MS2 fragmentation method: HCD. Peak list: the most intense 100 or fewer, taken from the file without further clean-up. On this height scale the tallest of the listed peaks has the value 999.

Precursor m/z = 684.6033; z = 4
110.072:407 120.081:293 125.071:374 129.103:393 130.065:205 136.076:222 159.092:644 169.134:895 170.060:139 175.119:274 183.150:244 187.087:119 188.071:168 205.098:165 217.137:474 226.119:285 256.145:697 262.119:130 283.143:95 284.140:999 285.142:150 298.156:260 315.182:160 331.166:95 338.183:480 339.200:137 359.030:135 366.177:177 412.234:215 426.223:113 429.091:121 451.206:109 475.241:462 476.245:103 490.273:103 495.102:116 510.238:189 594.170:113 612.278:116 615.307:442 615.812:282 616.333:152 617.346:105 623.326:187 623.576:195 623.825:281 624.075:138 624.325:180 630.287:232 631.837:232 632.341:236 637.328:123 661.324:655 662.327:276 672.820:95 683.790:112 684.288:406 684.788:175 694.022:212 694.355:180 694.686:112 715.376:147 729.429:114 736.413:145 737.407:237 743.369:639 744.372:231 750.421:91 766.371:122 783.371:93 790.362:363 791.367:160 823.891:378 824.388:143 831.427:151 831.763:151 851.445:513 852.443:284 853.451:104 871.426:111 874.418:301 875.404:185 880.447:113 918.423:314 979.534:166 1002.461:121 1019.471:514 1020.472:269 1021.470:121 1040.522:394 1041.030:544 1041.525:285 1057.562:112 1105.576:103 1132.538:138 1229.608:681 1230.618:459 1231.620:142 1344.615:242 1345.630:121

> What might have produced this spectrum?
LMPWKPQLFHLDPITQEWHYR, 0.99

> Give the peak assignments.
175.12: y1 | 338.18: y2 | 475.24: y3 | 661.32: y4 | 331.17: y4++ | 790.36: y5 | 918.42: y6 | 1019.47: y7 | 510.24: y7++ | 1132.54: y8 | 1229.61: y9 | 615.31: y9++ | 1344.62: y10 | 672.82: y10++ | 871.43: y13++ | 1040.52: y16++ | 694.02: y16+++ | 623.58: y19++++ | 451.21: y6-NH3++ | 217.14: a2 | 339.20: internal-PQL | 366.18: internal-HLD | 412.23: internal-PWK | 623.33: internal-PQLFH | 736.41: internal-PQLFHL | 110.07: imm H | 120.08: imm F | 136.08: imm Y | 159.09: imm W | 476.25: y3 13C | 615.81: y9++ 13C | 623.83: y19++++ 13C | 624.08: y19++++ 13C2 | 624.33: y19++++ 13C3 | 662.33: y4 13C | 694.36: y16+++ 13C | 694.69: y16+++ 13C2 | 791.37: y5 13C | 1020.47: y7 13C | 1021.47: y7 13C2 | 1041.03: y16++ 13C | 1041.53: y16++ 13C2 | 1230.62: y9 13C | 1231.62: y9 13C2 | 1345.63: y10 13C